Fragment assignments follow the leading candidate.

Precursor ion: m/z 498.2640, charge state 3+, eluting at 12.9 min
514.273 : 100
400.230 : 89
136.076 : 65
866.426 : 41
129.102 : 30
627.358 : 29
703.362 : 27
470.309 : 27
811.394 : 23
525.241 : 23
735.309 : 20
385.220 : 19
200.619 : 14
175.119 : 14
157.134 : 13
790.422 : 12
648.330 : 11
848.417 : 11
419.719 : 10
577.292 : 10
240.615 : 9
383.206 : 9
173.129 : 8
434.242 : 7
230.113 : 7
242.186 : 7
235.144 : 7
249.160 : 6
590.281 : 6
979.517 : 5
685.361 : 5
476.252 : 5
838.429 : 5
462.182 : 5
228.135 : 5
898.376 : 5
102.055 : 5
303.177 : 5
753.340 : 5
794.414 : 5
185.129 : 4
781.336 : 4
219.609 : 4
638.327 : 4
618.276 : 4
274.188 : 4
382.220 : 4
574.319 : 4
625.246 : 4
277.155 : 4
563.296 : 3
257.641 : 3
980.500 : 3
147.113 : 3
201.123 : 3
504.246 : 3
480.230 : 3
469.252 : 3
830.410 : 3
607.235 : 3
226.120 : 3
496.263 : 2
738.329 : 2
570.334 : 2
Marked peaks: 102.055 is immonium E | 136.076 is immonium Y | 175.119 is y1 | 200.619 is y3(2+) | 201.123 is y3(2+) M+1 | 226.120 is PQ internal | 228.135 is IN internal | 242.186 is b2 | 249.160 is YI-CO internal | 257.641 is y4(2+) | 277.155 is YI internal | 303.177 is y2 | 382.220 is y3-H2O | 383.206 is y3-NH3 | 400.230 is y3 | 480.230 is y8-NH3(2+) | 496.263 is y4-H2O | 514.273 is y4 | 574.319 is b6 | 627.358 is y5 | 703.362 is b7 | 790.422 is y6 | 838.429 is a8 | 848.417 is b8-H2O | 866.426 is b8 | 979.517 is b9
Putative IDs:
1. LKTSSGEYINPQR | confident
Modifications: none | Error: +1.3 ppm | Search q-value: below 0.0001 | Organism: Akkermansia muciniphila | Neutral mass: 1491.770 Da | Order not fixed by the main ion series: L1-K2, T3-G6

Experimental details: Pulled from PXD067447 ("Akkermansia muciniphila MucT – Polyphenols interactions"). The sample was sourced from Akkermansia muciniphila ATCC BAA-835. Experimental condition: strain: MucT (ATCC BAA-835); material: cells; medium: basal medium; treatment: vehicle control; time: 21 h. Proteolytic enzyme: trypsin. Setup: Orbitrap Exploris 480, HCD.